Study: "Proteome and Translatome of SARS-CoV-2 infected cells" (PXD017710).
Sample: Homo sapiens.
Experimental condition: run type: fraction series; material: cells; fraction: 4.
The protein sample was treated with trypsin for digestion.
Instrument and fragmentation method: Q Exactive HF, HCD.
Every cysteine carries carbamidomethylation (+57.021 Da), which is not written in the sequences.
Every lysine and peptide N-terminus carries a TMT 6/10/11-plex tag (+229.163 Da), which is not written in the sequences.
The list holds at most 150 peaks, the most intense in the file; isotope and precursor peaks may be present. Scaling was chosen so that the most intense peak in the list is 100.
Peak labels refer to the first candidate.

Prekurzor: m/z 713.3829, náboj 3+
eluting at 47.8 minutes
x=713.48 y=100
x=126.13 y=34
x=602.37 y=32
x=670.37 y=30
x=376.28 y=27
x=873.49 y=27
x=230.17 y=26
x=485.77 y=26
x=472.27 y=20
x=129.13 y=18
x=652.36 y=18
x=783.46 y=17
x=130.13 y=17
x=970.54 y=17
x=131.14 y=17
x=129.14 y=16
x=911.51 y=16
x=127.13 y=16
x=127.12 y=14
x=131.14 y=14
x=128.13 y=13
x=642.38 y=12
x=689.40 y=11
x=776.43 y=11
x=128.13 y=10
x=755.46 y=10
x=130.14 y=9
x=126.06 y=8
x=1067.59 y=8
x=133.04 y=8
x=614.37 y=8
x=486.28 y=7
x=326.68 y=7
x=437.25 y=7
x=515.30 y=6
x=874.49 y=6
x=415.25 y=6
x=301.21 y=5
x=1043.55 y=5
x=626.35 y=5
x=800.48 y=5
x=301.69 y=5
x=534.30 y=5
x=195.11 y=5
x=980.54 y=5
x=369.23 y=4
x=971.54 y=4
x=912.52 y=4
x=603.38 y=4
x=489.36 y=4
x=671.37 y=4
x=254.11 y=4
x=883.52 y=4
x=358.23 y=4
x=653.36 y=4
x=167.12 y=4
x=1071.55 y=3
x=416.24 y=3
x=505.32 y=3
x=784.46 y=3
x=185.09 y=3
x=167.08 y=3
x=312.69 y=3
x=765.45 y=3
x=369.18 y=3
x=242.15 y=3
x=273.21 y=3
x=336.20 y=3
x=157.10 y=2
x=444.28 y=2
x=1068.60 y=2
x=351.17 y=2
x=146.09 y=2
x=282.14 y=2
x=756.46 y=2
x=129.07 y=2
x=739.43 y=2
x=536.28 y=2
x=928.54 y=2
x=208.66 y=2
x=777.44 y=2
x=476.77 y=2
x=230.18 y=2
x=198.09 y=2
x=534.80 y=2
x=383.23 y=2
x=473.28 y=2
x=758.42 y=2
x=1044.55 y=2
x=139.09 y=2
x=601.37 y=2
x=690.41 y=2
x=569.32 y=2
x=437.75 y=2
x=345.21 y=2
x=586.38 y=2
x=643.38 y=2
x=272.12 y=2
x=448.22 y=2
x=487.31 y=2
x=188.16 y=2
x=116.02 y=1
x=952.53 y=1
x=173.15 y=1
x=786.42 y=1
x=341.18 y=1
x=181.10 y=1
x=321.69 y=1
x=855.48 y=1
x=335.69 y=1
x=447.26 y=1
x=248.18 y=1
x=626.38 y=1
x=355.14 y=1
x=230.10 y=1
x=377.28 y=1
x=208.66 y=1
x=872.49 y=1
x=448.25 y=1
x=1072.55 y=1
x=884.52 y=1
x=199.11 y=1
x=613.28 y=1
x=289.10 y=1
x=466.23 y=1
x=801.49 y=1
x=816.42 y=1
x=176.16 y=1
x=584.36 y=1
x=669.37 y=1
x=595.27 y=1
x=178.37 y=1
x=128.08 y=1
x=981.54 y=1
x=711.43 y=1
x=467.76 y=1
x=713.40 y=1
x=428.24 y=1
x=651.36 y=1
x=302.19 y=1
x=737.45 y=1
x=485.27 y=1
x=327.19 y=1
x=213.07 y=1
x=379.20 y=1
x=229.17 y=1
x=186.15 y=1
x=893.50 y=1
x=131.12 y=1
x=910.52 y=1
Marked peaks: 376.28 is y_1 +K | 505.32 is y_2 +E | 602.37 is y_3 +P | 301.69 is y_3++ | 689.40 is y_4 +S | 345.21 is y_4++ | 776.43 is y_5 +S | 873.49 is y_6 +P | 437.25 is y_6++ | 970.54 is y_7 +P | 485.77 is y_7++ | 1067.59 is y_8 +P | 534.30 is y_8++ | 301.21 is b_1 +A | 358.23 is b_2 +G | 415.25 is b_3 +G | 472.27 is b_4 +G | 569.32 is b_5 +P | 670.37 is b_6 +T | 783.46 is b_7 +L | 911.51 is b_8 +Q | 1071.55 is b_9 +C | 487.31 is y_2-H2O | 584.36 is y_3-H2O | 336.20 is y_4-H2O++ | 758.42 is y_5-H2O | 855.48 is y_6-H2O | 428.24 is y_6-H2O++ | 952.53 is y_7-H2O | 476.77 is y_7-H2O++ | 652.36 is b_6-H2O | 765.45 is b_7-H2O | 893.50 is b_8-H2O | 273.21 is a_1 | 444.28 is a_4 | 642.38 is a_6 | 755.46 is a_7 | 883.52 is a_8 | 1043.55 is a_9 | 157.10 is int PS-CO | 167.08 is int PS-H2O | 167.12 is int PP-CO | 181.10 is int PT-H2O | 185.09 is int PS | 195.11 is int PP | 199.11 is int PT | 242.15 is int LQ | 254.11 is int PSS-H2O | 272.12 is int PSS | 282.14 is int PPS | 289.10 is int QC | 355.14 is int CPP | 369.18 is int PPSS | 379.20 is int PPPS | 466.23 is int PPPSS | 595.27 is int PPSSPE | 133.04 is imm C(cam) | 230.17 is intact tag | 126.13 is tag reporter | 127.12 is tag reporter | 127.13 is tag reporter | 128.13 is tag reporter | 128.13 is tag reporter | 129.13 is tag reporter | 129.14 is tag reporter | 130.13 is tag reporter | 130.14 is tag reporter | 131.14 is tag reporter | 131.14 is tag reporter | 302.19 is y_3++ 13C | 377.28 is y_1 13C | 437.75 is y_6++ 13C | 473.28 is b_4 13C | 486.28 is y_7++ 13C | 534.80 is y_8++ 13C | 603.38 is y_3 13C | 643.38 is a_6 13C | 653.36 is b_6-H2O 13C | 671.37 is b_6 13C | 690.41 is y_4 13C | 756.46 is a_7 13C | 777.44 is y_5 13C | 784.46 is b_7 13C | 874.49 is y_6 13C | 884.52 is a_8 13C | 912.52 is b_8 13C | 971.54 is y_7 13C | 1044.55 is a_9 13C | 1068.60 is y_8 13C | 1072.55 is b_9 13C
Possible sequences:
  AGGGPTLQCPPPSSPEK (near certain)
Elemental formula: C87[13C]8H154N22[15N]2O29S
Calculated mass: 2137.1243 Da
Matched intensity: 75%
Bonds covered: 16 of 16
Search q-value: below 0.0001
From protein: Membrane-bound acylglycerophosphatidylinositol O-acyltransferase MBOAT7 (MBOAT7, Q96N66)
Protein positions: 272-288
Protein's organism: Homo sapiens
Precursor neutral mass: 2137.127 Da